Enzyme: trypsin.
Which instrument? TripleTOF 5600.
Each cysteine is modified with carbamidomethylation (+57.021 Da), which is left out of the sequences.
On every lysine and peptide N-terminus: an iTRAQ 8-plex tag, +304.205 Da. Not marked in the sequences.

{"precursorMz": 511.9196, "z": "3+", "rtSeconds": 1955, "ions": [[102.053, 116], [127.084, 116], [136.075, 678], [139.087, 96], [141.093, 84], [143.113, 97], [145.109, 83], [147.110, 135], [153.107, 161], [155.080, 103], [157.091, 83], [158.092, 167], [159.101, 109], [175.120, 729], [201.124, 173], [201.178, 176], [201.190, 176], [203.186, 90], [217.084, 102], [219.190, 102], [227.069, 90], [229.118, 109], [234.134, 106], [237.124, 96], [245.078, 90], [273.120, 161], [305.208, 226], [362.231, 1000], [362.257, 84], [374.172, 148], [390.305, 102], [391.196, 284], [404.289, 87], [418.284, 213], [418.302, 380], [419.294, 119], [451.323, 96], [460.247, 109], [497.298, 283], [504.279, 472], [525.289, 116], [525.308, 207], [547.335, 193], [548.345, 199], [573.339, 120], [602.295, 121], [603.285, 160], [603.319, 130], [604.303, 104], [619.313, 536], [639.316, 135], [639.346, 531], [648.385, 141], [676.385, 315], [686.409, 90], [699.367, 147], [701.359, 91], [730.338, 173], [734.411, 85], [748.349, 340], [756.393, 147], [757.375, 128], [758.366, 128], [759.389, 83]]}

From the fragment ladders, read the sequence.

Precursor (3+) at m/z 511.9196: neutral mass 1532.737 Da.

Start at 19.018 (water plus a proton) and follow the y series from the C-terminus:
y1 175.120: +156.102 = R
y3 391.196: +216.076 = a gap, perhaps D + T, or E + S
y4 504.279: +113.083 = L/I
y5 619.313: +115.034 = D
y6 748.349: +129.036 = E
Last y ion to whole peptide (MH+): 785.40 = an unread stretch

b series from the N-terminal end, starting value H+ (1.007):
b1 362.231: +361.224 = G with the terminal +304.21
b2 525.289: +163.058 = Y
b3 639.346: +114.057 = N

Joining the ladders at b 639.346 and y 748.349: 147.06 = F

Sequence with mass gaps: GYNFEDL[216.076 Da]R. L = Leu or Ile.

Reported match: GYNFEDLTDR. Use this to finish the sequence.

216.076 = TD (calculated 216.075)
The peptide's calculated mass is 1532.741 Da.

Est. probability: 99%
Fragment ions: immonium Y (136.075) | y1-NH3 (158.092) | y1 (175.120) | int DL-CO (201.124) | int TD (217.084) | int ED-H2O (227.069) | int DL (229.118) | int ED (245.078) | y2-NH3 (273.120) | b1 (362.231) | y3-NH3 (374.172) | y3 (391.196) | a2 (497.298) | y4 (504.279) | b2 (525.289) | y5 (619.313) | b3 (639.346) | y6-H2O (730.338) | y6 (748.349)